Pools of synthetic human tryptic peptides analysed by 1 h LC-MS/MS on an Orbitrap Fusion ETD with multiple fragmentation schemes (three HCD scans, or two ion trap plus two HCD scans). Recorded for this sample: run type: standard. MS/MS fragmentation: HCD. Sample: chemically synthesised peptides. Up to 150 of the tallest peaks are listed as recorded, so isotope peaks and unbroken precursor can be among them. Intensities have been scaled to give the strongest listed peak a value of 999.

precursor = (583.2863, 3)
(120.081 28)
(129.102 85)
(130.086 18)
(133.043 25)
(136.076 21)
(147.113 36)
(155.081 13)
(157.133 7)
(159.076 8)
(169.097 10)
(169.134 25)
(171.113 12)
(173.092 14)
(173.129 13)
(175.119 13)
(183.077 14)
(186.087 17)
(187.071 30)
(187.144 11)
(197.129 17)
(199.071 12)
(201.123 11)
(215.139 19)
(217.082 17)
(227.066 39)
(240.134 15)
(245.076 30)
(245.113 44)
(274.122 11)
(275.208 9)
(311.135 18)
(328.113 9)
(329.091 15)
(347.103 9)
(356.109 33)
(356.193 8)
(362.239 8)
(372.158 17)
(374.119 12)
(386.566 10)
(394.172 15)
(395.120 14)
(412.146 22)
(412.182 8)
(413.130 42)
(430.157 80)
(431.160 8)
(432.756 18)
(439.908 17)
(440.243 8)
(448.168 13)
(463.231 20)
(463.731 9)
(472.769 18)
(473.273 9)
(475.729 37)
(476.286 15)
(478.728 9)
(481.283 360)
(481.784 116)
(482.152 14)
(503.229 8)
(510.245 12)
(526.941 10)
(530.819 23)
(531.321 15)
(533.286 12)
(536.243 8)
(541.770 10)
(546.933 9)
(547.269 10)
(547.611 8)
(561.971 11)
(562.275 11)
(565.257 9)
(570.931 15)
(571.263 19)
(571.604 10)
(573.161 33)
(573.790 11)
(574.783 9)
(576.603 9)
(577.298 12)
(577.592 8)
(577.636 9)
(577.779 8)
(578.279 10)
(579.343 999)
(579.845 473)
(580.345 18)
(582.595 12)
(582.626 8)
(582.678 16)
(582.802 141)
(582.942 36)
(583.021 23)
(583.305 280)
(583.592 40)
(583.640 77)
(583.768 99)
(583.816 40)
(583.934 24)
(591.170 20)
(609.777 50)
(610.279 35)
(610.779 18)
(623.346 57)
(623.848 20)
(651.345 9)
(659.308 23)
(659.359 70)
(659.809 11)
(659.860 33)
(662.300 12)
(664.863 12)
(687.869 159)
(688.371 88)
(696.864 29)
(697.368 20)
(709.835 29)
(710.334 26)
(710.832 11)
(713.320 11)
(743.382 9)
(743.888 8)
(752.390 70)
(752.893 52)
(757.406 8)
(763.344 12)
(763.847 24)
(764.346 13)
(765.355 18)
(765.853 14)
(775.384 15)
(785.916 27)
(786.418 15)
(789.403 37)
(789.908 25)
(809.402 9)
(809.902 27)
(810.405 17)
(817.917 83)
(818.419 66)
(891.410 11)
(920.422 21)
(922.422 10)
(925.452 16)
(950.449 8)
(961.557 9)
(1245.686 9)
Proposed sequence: EDEGC[+57.0215]PVPPERPLPR
Posterior probability: 99%
Mods: carbamidomethylation on C5 | Formula: C74H118N22O25S | Calculated mass: 1746.8359 Da | Matched intensity: 53%
Identified fragments:
133.04: immonium C(cam)
159.08: internal-EG-CO
169.13: internal-PV-CO
175.12: y1
187.07: internal-EG
197.13: internal-PV
217.08: a2
227.07: b2-H2O
245.08: b2
329.09: internal-EGC[+57.0215]-H2O
347.10: internal-EGC[+57.0215]
356.11: b3-H2O
374.12: b3
413.13: b4-H2O
432.76: y7^2
472.77: y8-NH3^2
473.27: y8-NH3^2 iso1
481.28: y8^2
481.78: y8^2 iso1
530.82: y9^2
531.32: y9^2 iso1
573.16: b5-H2O
579.34: y10^2
579.85: y10^2 iso1
580.35: y10^2 iso2
591.17: b5
659.36: y11^2
659.86: y11^2 iso1
687.87: y12^2
688.37: y12^2 iso1
743.38: y13-H2O^2
743.89: y13-H2O^2 iso1
752.39: y13^2
752.89: y13^2 iso1
809.90: y14^2
810.41: y14^2 iso1
961.56: y8